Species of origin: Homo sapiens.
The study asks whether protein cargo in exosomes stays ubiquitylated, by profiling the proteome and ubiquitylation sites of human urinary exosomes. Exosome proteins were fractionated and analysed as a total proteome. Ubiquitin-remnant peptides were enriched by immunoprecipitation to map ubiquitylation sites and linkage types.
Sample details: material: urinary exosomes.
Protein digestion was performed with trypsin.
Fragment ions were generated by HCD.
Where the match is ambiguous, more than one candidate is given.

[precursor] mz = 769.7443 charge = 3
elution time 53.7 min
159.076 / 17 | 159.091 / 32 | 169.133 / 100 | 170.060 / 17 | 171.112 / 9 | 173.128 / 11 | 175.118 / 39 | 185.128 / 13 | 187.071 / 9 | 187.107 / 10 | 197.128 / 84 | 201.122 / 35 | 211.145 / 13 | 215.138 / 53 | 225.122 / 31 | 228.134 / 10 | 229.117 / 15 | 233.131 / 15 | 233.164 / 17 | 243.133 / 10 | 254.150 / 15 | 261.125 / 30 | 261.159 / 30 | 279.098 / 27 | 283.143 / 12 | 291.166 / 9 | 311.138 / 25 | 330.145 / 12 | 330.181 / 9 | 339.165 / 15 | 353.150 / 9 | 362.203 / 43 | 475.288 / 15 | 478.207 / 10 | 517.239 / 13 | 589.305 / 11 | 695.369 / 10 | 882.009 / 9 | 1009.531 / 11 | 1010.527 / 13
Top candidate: M(+15.99)LSIFYFAIPVGSGLGYIAGSK 90%
Molecular formula: C110H167N23O29S
Monoisotopic mass: 2306.2021 Da
Bond coverage: 6 of 21
Protein: Protein spinster homolog 1 (SPNS1, Q9H2V7)
Location: 187-208
Organism: Homo sapiens
Order not shown by the fragments: M1-L2, S3-V11, G12-L15, G16-Y17, G20-K22
Peak assignments:
b2-CH4SO: 197.128
a2: 233.131
b2: 261.125
y3: 291.166
b3-H2O: 330.145
y4: 362.203
y5: 475.288
y7: 695.369
y11: 1009.531
y11+i: 1010.527